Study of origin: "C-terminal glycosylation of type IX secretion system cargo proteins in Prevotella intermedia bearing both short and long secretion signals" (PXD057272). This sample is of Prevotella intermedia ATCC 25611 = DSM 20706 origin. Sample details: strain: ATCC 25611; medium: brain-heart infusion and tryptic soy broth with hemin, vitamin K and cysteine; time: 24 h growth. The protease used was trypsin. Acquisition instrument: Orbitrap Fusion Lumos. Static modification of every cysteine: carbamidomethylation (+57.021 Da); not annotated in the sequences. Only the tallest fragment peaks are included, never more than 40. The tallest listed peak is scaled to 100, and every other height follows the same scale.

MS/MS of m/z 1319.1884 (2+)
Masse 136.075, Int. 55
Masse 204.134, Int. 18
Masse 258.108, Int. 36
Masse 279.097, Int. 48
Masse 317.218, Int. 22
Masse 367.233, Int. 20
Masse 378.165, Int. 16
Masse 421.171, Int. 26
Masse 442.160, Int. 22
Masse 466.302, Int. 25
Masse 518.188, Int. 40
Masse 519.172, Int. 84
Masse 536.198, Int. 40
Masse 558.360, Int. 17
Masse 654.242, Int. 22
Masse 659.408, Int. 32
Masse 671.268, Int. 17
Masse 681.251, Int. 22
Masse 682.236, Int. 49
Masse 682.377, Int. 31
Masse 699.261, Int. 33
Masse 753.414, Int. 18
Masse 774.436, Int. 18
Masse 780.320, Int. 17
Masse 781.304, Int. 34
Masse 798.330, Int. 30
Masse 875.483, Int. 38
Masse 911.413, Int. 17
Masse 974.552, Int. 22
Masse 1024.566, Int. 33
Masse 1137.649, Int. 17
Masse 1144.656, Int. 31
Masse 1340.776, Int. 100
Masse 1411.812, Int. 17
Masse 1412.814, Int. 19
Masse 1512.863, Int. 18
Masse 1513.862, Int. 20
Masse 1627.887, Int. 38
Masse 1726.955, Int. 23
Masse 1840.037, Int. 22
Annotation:
1340.776,y13
519.172,b4-NH3
136.075,immonium Y
682.236,b5-NH3
279.097,internal YD
536.198,b4
518.188,b4-H2O
1627.887,y16
875.483,y8
258.108,b2
781.304,b6-NH3
699.261,b5
659.408,y6
1144.656,y11
798.330,b6
421.171,b3
466.302,internal PVGLV
1726.955,y17
974.552,y9
442.160,internal YDY
317.218,y3
681.251,b5-H2O
1840.037,y18
367.233,internal PVGL
1513.862,y15 isotope
1412.814,y14 isotope
1512.863,y15
204.134,y2
774.436,y7
671.268,a5
780.320,b6-H2O
558.360,y5
1411.812,y14
911.413,b7
378.165,internal DYV
Sequence: QEYDYVLVDTAPVGLVTDTLQIGK, 99%
Modifications: none
Chemical formula: C119H189N27O40
Bond coverage: 18 of 23
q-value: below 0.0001
Precursor neutral mass: 2636.362 Da